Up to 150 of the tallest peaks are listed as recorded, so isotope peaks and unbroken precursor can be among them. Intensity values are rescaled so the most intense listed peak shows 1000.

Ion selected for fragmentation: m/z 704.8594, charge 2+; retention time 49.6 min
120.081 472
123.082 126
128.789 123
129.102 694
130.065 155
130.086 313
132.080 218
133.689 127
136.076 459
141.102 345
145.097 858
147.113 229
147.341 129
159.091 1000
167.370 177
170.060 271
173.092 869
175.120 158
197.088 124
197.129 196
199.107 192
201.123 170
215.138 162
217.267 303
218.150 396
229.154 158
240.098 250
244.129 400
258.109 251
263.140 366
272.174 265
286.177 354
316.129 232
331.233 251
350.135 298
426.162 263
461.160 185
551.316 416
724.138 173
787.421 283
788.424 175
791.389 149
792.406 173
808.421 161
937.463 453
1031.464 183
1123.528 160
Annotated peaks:
129.102 y(1)-18
130.086 y(1)-17
136.076 imm(Y)
145.097 a(2)
147.113 y(1)
159.091 imm(W)
173.092 b(2)
201.123 y(2)-17
218.150 y(2)
240.098 internal EQ-18
258.109 internal EQ
286.177 b(3)
316.129 internal WE
331.233 y(3)
350.135 internal EGY
551.316 y(5)
791.389 y(7)-17
808.421 y(7)
937.463 y(8)
1123.528 y(9)
Likeliest peptide: TAIWEQEGYLAK, confident
Molecular formula: C65H97N15O20
Error: +0.6 ppm
Precursor neutral mass: 1407.704 Da
Order taken from the database: T1-A2, Q6-E7, G8-Y9

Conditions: Experimental condition: material: conidial surface peptides (trypsin shaving); medium: potato dextrose agar. Cleaved with trypsin. The instrument in this experiment was Q Exactive HF.